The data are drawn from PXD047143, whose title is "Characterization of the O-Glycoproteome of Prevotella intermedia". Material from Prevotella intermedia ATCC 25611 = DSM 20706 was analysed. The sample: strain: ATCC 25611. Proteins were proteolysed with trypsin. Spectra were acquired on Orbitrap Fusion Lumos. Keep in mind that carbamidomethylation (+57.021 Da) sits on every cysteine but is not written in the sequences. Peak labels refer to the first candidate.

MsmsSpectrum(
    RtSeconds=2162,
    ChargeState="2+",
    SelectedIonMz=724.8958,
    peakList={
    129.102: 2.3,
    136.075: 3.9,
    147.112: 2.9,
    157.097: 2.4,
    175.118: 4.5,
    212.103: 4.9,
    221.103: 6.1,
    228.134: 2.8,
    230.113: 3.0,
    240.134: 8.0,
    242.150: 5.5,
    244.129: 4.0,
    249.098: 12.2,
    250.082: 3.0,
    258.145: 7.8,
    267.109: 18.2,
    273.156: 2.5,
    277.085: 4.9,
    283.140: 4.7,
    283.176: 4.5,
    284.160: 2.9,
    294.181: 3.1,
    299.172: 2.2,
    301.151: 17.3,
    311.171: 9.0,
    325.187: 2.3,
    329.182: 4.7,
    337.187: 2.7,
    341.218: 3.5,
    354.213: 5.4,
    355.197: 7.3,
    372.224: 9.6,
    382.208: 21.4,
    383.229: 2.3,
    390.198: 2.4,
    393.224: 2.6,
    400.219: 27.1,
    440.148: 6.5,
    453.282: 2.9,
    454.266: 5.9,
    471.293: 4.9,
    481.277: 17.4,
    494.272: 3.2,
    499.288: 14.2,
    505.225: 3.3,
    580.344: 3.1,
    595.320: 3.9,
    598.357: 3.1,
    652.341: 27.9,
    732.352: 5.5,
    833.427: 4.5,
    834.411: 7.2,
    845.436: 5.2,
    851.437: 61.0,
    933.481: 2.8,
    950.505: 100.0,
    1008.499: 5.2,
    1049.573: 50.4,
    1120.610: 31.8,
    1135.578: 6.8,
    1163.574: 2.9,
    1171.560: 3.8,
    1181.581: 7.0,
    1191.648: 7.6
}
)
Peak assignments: 175.118 = y1 +R, 393.224 = y3 +FA, 494.272 = y4 +T, 595.320 = y5 +T, 652.341 = y6 +G, 851.437 = y8 +QA, 950.505 = y9 +V, 1049.573 = y10 +V, 1120.610 = y11 +A, 1191.648 = y12 +A, 157.097 = b2 +VG, 258.145 = b3 +T, 329.182 = b4 +A, 400.219 = b5 +A, 499.288 = b6 +V, 598.357 = b7 +V, 833.427 = y8-H2O, 834.411 = y8-NH3, 933.481 = y9-NH3, 240.134 = b3-H2O, 311.171 = b4-H2O, 382.208 = b5-H2O, 481.277 = b6-H2O, 580.344 = b7-H2O, 129.102 = a2, 372.224 = a5, 471.293 = a6, 212.103 = GTA-H2O internal, 228.134 = VQ internal, 230.113 = GTA internal, 242.150 = AAV internal, 244.129 = TAA internal, 299.172 = VQA internal, 301.151 = GTAA internal, 341.218 = AAVV internal
Match: VGTAAVVQAGTTFAR
How sure: confident, 99%
PTMs: none | Calculated mass: 1447.7783 Da | Precursor error: -0.9 ppm | Intensity explained: 77% | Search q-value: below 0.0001
Apparently also in the isolation window: M(+15.99)EYYINIDNEK, 2+, precursor 724.32. Ions: 147.112 = y1, 277.085 = b2, 390.198 = y3, 440.148 = b3, 505.225 = y4, 732.352 = y6, 845.436 = y7, 1008.499 = y8, 1171.560 = y9